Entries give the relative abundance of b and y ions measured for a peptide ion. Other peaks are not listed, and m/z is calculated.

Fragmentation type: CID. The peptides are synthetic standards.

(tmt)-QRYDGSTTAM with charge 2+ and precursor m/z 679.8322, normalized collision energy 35
[1209.606,6] <b9>
[1138.569,7] <b8>
[1037.521,6] <b7>
[1001.436,6] <y9>
[936.474,4] <b6>
[849.442,3] <b5>
[792.420,54] <b4>
[605.307,93] <b9++>
[569.788,100] <b8++>
[567.244,7] <y6>
[519.264,18] <b7++>
[514.330,7] <b2>
[510.223,10] <y5>
[501.221,4] <y9++>
[468.740,10] <b6++>
[425.224,4] <b5++>
[423.191,1] <y4>
[358.229,7] <b1>
[322.143,1] <y3>
[221.095,4] <y2>

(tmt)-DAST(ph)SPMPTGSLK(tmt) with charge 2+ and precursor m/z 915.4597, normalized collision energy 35
[1485.722,10] <y12>
[1454.644,10] <b12>
[1414.685,2] <y11>
[1341.560,2] <b11>
[1327.653,2] <y10>
[1254.527,3] <b10>
[1197.506,3] <b9>
[1146.639,100] <y9>
[1059.607,71] <y8>
[999.406,17] <b7>
[962.554,9] <y7>
[868.365,26] <b6>
[831.514,48] <y6>
[771.312,7] <b5>
[743.365,8] <y12++>
[734.461,6] <y5>
[707.846,2] <y11++>
[684.280,6] <b4>
[664.330,2] <y10++>
[633.413,8] <y4>
[576.392,15] <y3>
[530.307,3] <y8++>
[503.266,9] <b3>
[489.360,10] <y2>
[416.234,12] <b2>
[376.276,49] <y1>
[345.197,20] <b1>

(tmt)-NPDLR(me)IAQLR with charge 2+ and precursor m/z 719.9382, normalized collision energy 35
[1264.757,12] <b9>
[1151.673,2] <b8>
[1095.663,8] <y9>
[998.611,2] <y8>
[952.578,3] <b6>
[883.584,63] <y7>
[839.494,2] <b5>
[770.500,3] <y6>
[669.377,7] <b4>
[632.882,16] <b9++>
[600.383,9] <y5>
[576.340,6] <b8++>
[556.293,100] <b3>
[548.335,10] <y9++>
[487.299,4] <y4>
[442.295,41] <y7++>
[441.266,3] <b2>
[420.250,1] <b5++>
[344.213,19] <b1>

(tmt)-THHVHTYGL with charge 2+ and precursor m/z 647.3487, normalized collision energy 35
[963.480,5] <y8>
[942.511,4] <b6>
[841.463,30] <b5>
[826.421,9] <y7>
[704.404,100] <b4>
[689.362,13] <y6>
[605.336,41] <b3>
[590.293,80] <y5>
[581.801,72] <b8++>
[553.291,48] <b7++>
[482.243,2] <y8++>
[471.759,28] <b6++>
[468.277,17] <b2>
[453.234,9] <y4>
[421.235,39] <b5++>
[352.187,4] <y3>
[331.218,4] <b1>

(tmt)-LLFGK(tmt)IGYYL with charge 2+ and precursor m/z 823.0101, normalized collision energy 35
[1350.855,1] <b8>
[1302.766,20] <y9>
[1189.682,26] <y8>
[1187.792,2] <b7>
[1130.770,3] <b6>
[1042.613,23] <y7>
[1017.686,6] <b5>
[985.592,5] <y6>
[757.463,100] <b9++>
[675.931,87] <b8++>
[660.428,3] <b4>
[651.887,1] <y9++>
[628.334,1] <y5>
[603.407,17] <b3>
[595.345,5] <y8++>
[594.399,37] <b7++>
[565.889,27] <b6++>
[521.810,1] <y7++>
[509.347,25] <b5++>
[456.338,16] <b2>
[343.254,18] <b1>

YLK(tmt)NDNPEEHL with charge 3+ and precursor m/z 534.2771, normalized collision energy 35
[977.525,2] <b6>
[967.412,7] <y8>
[863.482,4] <b5>
[853.369,9] <y7>
[748.456,2] <b4>
[738.342,43] <y6>
[735.365,15] <b10++>
[719.380,8] <y10++>
[666.835,6] <b9++>
[662.838,100] <y9++>
[634.413,15] <b3>
[624.299,100] <y5>
[602.314,8] <b8++>
[527.246,4] <y4>
[489.266,29] <b6++>
[484.209,13] <y8++>
[432.245,31] <b5++>
[427.188,3] <y7++>
[398.203,8] <y3>
[374.731,7] <b4++>
[369.674,4] <y6++>
[317.710,11] <b3++>
[312.653,20] <y5++>
[277.155,13] <b2>
[269.161,5] <y2>

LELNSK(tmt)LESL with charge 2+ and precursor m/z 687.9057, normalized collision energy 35
[1156.677,22] <b8>
[1132.677,11] <y8>
[1027.635,40] <b7>
[1019.593,24] <y7>
[914.551,55] <b6>
[905.551,25] <y6>
[818.518,18] <y5>
[631.364,38] <y9++>
[622.358,100] <b9++>
[578.842,60] <b8++>
[566.842,73] <y8++>
[557.293,47] <b5>
[514.321,30] <b7++>
[510.300,5] <y7++>
[470.261,8] <b4>
[461.261,12] <y4>
[457.779,13] <b6++>
[453.279,1] <y6++>
[356.218,8] <b3>
[348.177,5] <y3>
[243.134,19] <b2>
[219.134,6] <y2>

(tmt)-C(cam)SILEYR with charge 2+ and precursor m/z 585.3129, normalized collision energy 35
[995.507,8] <b6>
[832.444,100] <b5>
[780.425,6] <y6>
[703.401,16] <b4>
[693.393,1] <y5>
[590.317,6] <b3>
[580.309,1] <y4>
[477.233,5] <b2>
[390.201,5] <b1>
[338.182,93] <y2>
[175.119,3] <y1>

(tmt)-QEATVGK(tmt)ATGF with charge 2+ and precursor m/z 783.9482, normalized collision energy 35
[1209.668,13] <y10>
[1172.704,9] <b7>
[1080.625,19] <y9>
[1009.588,15] <y8>
[908.540,10] <y7>
[815.446,3] <b6>
[809.472,27] <y6>
[758.425,15] <b5>
[752.450,74] <y5>
[701.409,55] <b10++>
[672.898,36] <b9++>
[659.356,100] <b4>
[622.374,34] <b8++>
[586.856,31] <b7++>
[558.308,12] <b3>
[540.816,2] <y9++>
[487.271,25] <b2>
[376.729,1] <y5++>
[358.229,10] <b1>

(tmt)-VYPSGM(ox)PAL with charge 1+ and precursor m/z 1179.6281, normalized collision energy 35
[1048.533,33] <b8>
[977.496,2] <b7>
[880.444,100] <b6>
[851.397,61] <y8>
[733.408,24] <b5>
[688.333,40] <y7>
[676.387,13] <b4>
[589.355,3] <b3>
[492.302,38] <b2>

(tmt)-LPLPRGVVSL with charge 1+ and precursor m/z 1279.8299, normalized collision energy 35
[1148.735,70] <b9>
[1061.703,38] <b8>
[962.635,13] <b7>
[937.583,100] <y9>
[863.566,12] <b6>
[840.530,5] <y8>
[806.545,65] <b5>
[727.446,63] <y7>
[650.444,3] <b4>
[630.393,2] <y6>
[553.391,91] <b3>
[440.307,13] <b2>

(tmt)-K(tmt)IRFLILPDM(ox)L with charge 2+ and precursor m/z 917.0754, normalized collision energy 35
[1342.934,8] <b7>
[1229.850,3] <b6>
[851.528,4] <b10++>
[778.010,48] <b9++>
[720.497,1] <b8++>
[671.971,100] <b7++>
[615.429,3] <b6++>
[604.301,1] <y5>
[587.428,8] <b1>
[558.887,3] <b5++>
[491.217,1] <y4>

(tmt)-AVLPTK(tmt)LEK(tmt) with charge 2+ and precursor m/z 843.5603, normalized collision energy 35
[1385.913,13] <y8>
[1310.845,18] <b8>
[1286.845,34] <y7>
[1181.802,5] <b7>
[1173.761,100] <y6>
[1076.708,5] <y5>
[1068.718,6] <b6>
[975.660,4] <y4>
[711.460,3] <b5>
[693.460,14] <y8++>
[655.926,17] <b8++>
[643.926,22] <y7++>
[618.402,9] <y3>
[610.413,1] <b4>
[591.405,2] <b7++>
[587.384,31] <y6++>
[534.863,3] <b6++>
[513.360,49] <b3>
[505.318,5] <y2>
[488.334,1] <y4++>
[400.276,46] <b2>
[376.276,14] <y1>
[301.207,25] <b1>

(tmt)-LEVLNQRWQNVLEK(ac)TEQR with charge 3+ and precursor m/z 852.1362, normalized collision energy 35
[1870.952,5] <y14>
[1609.901,1] <b11>
[1510.833,2] <b10>
[1472.749,6] <y11>
[1396.790,1] <b9>
[1286.670,5] <y10>
[1268.731,2] <b8>
[1190.645,15] <b17++>
[1158.611,11] <y9>
[1106.577,13] <y17++>
[1082.652,5] <b7>
[1062.094,5] <b15++>
[1044.568,16] <y8>
[1042.056,22] <y16++>
[1011.570,19] <b14++>
[992.522,14] <y15++>
[945.500,29] <y7>
[935.980,27] <y14++>
[926.551,61] <b6>
[878.958,4] <y13++>
[861.996,4] <b12++>
[832.416,100] <y6>
[814.929,14] <y12++>
[805.454,37] <b11++>
[798.492,24] <b5>
[755.920,16] <b10++>
[736.878,6] <y11++>
[703.373,44] <y5>
[698.899,6] <b9++>
[684.449,24] <b4>
[643.839,4] <y10++>
[634.869,4] <b8++>
[579.809,3] <y9++>
[571.365,25] <b3>
[541.830,21] <b7++>
[533.268,11] <y4>
[522.788,4] <y8++>
[473.254,26] <y7++>
[472.297,38] <b2>
[432.220,4] <y3>
[416.712,20] <y6++>
[352.190,1] <y5++>
[343.254,17] <b1>
[303.178,33] <y2>
[267.138,1] <y4++>